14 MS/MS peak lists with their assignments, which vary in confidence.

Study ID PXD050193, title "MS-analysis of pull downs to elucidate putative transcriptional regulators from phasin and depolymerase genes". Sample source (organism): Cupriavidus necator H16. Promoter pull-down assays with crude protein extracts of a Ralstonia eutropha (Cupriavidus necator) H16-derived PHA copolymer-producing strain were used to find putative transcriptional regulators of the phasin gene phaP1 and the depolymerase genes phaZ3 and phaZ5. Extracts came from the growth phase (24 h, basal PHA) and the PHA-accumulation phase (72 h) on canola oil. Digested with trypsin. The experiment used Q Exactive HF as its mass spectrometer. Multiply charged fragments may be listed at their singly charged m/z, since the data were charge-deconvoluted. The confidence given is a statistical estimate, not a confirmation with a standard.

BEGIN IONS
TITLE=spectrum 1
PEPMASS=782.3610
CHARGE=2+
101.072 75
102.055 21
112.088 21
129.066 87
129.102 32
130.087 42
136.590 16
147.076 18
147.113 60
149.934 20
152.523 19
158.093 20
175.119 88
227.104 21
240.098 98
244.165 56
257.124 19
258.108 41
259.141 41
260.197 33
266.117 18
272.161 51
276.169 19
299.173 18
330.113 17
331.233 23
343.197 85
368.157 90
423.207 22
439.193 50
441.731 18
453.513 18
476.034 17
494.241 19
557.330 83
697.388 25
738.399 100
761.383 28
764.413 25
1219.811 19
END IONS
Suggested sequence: EQQAM[+15.9949]AQGM[+15.9949]PEALK (confidence 0.90)
PTMs: oxidation on M5 and oxidation on M9 | Precursor error: +0.4 ppm | From protein: Transcriptional regulator MraZ (mraZ, A0AAE6DH78)
Fragment ions: 147.11 y1, 260.20 y2, 331.23 y3, 557.33 y5, 761.38 y7, 258.11 b2, 129.10 y1-H2O, 130.09 y1-NH3, 697.39 y7-CH4SO, 240.10 b2-H2O, 368.16 b3-H2O, 439.19 b4-H2O, 102.06 a1, 257.12 internal-AQG, 101.07 imm Q

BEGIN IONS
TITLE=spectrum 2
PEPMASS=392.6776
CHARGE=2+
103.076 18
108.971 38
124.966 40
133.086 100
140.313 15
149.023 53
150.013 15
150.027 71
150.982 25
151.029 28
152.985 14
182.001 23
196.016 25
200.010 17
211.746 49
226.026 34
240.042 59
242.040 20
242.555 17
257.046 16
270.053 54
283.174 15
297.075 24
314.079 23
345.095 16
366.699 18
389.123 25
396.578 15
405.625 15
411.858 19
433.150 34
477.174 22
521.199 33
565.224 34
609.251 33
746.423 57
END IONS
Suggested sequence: unidentified

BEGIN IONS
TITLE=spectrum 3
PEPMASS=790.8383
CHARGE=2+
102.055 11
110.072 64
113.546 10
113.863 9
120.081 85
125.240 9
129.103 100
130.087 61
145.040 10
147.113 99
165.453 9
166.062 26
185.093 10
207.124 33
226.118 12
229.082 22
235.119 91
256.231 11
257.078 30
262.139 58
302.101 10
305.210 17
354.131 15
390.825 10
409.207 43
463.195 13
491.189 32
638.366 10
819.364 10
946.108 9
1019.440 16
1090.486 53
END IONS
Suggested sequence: unidentified

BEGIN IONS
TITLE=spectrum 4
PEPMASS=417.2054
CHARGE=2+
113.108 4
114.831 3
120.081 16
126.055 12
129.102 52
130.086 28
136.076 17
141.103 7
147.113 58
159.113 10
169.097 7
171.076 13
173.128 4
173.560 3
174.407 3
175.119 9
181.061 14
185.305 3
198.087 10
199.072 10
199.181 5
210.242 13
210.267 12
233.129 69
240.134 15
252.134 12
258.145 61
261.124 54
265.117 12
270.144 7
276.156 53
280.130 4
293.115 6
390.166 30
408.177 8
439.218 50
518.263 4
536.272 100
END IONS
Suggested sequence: not identified

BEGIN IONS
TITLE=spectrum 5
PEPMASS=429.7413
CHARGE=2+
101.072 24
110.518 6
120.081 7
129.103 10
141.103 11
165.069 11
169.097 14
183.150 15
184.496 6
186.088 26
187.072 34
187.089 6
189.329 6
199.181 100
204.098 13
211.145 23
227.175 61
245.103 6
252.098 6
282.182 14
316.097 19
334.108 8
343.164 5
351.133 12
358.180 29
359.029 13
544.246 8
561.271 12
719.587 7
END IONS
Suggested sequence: LLAPLM[+15.9949]QG (confidence 0.80)
Fragment ions: 204.10 y2, 351.13 y3, 561.27 y5, 227.18 b2, 186.09 y2-H2O, 187.07 y2-NH3, 334.11 y3-NH3, 544.25 y5-NH3, 199.18 a2, 141.10 internal-AP-CO, 169.10 internal-AP, 183.15 internal-PL-CO, 211.15 internal-PL, 282.18 internal-LAP, 358.18 internal-PLM[+15.9949], 101.07 imm Q, 187.09 y2-H2O M+1

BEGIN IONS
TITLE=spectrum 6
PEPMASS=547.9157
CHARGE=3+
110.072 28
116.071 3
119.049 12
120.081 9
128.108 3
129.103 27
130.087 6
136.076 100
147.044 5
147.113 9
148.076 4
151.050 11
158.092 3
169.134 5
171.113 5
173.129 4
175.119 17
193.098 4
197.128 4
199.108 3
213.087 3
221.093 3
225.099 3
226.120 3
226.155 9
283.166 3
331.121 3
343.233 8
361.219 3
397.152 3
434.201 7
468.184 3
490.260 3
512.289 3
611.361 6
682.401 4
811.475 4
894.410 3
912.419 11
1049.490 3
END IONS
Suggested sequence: YGDTGVHSFMLGSDR (confidence 0.85)
PTMs: none | Precursor error: -0.0 ppm | From protein: DUF2950 domain-containing protein (H16_B2075, Q0JZG7)
Fragment ions: 175.12 y1, 434.20 y4, 912.42 y8, 1049.49 y9, 221.09 b2, 158.09 y1-NH3, 894.41 y8-H2O, 193.10 a2, 171.11 internal-LG, 225.10 internal-HS, 110.07 imm H, 120.08 imm F, 136.08 imm Y

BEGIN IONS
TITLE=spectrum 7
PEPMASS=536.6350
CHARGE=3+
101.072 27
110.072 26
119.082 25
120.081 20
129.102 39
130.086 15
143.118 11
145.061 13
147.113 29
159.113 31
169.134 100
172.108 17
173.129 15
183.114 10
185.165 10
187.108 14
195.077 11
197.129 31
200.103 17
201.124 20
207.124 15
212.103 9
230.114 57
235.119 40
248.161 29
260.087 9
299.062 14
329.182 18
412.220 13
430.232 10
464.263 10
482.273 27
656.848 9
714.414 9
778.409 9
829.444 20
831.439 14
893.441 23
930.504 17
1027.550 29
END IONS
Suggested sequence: VPVAFRDDLLPHTK (confidence 0.90)
PTMs: none | Precursor error: +0.0 ppm | From protein: Thiol:disulfide interchange protein (H16_A0161, Q0KFA8)
Fragment ions: 147.11 y1, 248.16 y2, 482.27 y4, 197.13 b2, 129.10 y1-H2O, 130.09 y1-NH3, 464.26 y4-H2O, 169.13 a2, 110.07 imm H, 120.08 imm F

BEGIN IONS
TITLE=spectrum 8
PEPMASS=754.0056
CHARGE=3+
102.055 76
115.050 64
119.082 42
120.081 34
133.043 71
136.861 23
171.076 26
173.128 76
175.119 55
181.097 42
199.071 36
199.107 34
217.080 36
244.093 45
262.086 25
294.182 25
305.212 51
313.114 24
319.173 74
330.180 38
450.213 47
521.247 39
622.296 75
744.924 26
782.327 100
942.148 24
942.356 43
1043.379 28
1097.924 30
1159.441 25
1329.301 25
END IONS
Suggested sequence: GGESPTLFSLLDTC[+57.0215]C[+57.0215]TAMGSR (confidence 0.90)
PTMs: carbamidomethylation on C14 and carbamidomethylation on C15 | Precursor error: -0.9 ppm | From protein: DNA mismatch repair protein MutS (mutS, Q0KCC0)
Fragment ions: 175.12 y1, 319.17 y3, 450.21 y4, 521.25 y5, 622.30 y6, 782.33 y7, 942.36 y8, 115.05 b2, 244.09 b3, 313.11 b4-H2O, 181.10 internal-PT-H2O, 199.07 internal-ES-H2O, 199.11 internal-PT, 217.08 internal-ES, 262.09 internal-TC[+57.0215], 102.06 imm E, 120.08 imm F, 133.04 imm C(cam)

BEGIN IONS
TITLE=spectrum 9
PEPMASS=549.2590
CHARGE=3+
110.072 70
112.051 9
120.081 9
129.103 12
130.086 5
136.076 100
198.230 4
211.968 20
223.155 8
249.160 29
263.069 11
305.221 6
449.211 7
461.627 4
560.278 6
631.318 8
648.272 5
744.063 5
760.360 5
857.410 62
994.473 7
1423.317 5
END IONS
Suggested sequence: LYDM[+15.9949]IHPEASGSGPR (confidence 0.90)
PTMs: oxidation on M4 | Precursor error: -0.9 ppm | From protein: Peroxiredoxin (H16_B2239, Q0JZ03)
Fragment ions: 560.28 y6, 631.32 y7, 760.36 y8, 857.41 y9, 994.47 y10, 249.16 a2, 263.07 internal-DM[+15.9949], 110.07 imm H, 136.08 imm Y

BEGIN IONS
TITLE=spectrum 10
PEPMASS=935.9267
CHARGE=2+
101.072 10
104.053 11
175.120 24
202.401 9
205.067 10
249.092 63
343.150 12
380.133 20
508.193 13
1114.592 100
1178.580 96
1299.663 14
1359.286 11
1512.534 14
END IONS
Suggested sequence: M[+15.9949]TMQGGAPGTATM[+15.9949]SVSGVR (confidence 0.85)
PTMs: oxidation on M1 and oxidation on M13 | Precursor error: +0.3 ppm | From protein: Membrane protein (H16_A0993, Q0KCY5)
Fragment ions: 175.12 y1, 1178.58 y12, 249.09 b2, 380.13 b3, 508.19 b4, 1114.59 y12-CH4SO, 101.07 imm Q, 104.05 imm M

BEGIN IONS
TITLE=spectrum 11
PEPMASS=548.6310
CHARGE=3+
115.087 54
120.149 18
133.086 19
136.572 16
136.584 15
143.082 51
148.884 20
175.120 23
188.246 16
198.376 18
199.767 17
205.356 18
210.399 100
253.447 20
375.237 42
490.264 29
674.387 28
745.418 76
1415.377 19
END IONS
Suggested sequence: AAVEMANLVAALDSLR (confidence 0.90)
PTMs: none | Precursor error: -0.0 ppm | From protein: 6,7-dimethyl-8-ribityllumazine synthase (ribH, Q0K7T9)
Fragment ions: 175.12 y1, 375.24 y3, 490.26 y4, 674.39 y6, 745.42 y7, 143.08 b2, 115.09 a2

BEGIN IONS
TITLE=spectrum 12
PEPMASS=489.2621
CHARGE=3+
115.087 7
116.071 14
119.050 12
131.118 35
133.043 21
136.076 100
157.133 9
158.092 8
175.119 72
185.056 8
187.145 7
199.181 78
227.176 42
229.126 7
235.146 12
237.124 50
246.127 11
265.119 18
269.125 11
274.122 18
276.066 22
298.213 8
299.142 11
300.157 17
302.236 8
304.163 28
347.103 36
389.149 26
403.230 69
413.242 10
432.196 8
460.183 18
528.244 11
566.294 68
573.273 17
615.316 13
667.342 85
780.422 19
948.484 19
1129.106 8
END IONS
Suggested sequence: LILC[+57.0215]DALTYVER (confidence 0.99)
PTMs: carbamidomethylation on C4 | Precursor error: -0.1 ppm | From protein: Probable cytosol aminopeptidase (pepA, Q0K7F5)
Fragment ions: 175.12 y1, 304.16 y2, 403.23 y3, 566.29 y4, 667.34 y5, 780.42 y6, 227.18 b2, 615.32 b5, 158.09 y1-NH3, 948.48 y8-H2O, 199.18 a2, 237.12 internal-TY-CO, 246.13 internal-LC[+57.0215]-CO, 265.12 internal-TY, 274.12 internal-LC[+57.0215], 276.07 internal-C[+57.0215]D, 300.16 internal-DAL, 347.10 internal-C[+57.0215]DA, 389.15 internal-LC[+57.0215]D, 133.04 imm C(cam), 136.08 imm Y

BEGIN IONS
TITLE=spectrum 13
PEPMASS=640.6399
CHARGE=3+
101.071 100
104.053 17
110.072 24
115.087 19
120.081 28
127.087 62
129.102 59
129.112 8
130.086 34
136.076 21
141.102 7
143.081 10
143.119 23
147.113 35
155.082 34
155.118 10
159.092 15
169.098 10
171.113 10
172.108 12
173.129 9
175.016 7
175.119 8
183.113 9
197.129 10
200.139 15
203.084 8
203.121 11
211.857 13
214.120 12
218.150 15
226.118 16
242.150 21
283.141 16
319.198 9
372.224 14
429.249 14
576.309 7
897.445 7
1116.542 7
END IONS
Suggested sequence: GPQVMAGYWNRPDETAK (confidence 0.90)
PTMs: none | Precursor error: -0.9 ppm | From protein: Long-chain-fatty-acid--CoA ligase (fadD3, Q0K6K9)
Fragment ions: 147.11 y1, 218.15 y2, 319.20 y3, 1116.54 y9, 155.08 b2, 283.14 b3, 129.10 y1-H2O, 130.09 y1-NH3, 200.14 y2-H2O, 127.09 a2, 101.07 imm Q, 104.05 imm M, 129.11 imm R, 136.08 imm Y, 159.09 imm W

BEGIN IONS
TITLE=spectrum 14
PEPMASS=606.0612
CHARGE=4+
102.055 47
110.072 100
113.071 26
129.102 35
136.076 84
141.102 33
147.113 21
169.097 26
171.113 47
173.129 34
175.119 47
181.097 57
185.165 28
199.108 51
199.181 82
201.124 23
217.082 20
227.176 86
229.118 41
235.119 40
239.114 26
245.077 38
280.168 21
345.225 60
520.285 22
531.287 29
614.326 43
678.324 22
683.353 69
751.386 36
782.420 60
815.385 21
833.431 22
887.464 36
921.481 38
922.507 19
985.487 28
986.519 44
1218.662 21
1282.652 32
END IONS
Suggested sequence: APHTLYVLDEPTVGLHM[+15.9949]ADVAR (confidence 0.99)
PTMs: oxidation on M17 | Precursor error: -0.1 ppm | From protein: UvrABC system protein A (uvrA2, Q0K0W6)
Fragment ions: 175.12 y1, 345.23 y3, 531.29 y5, 678.32 y6, 815.39 y7, 985.49 y9, 1282.65 y12, 169.10 b2, 520.29 b5, 683.35 b6, 782.42 b7, 614.33 y6-CH4SO, 751.39 y7-CH4SO, 1218.66 y12-CH4SO, 141.10 a2, 102.06 imm E, 110.07 imm H, 136.08 imm Y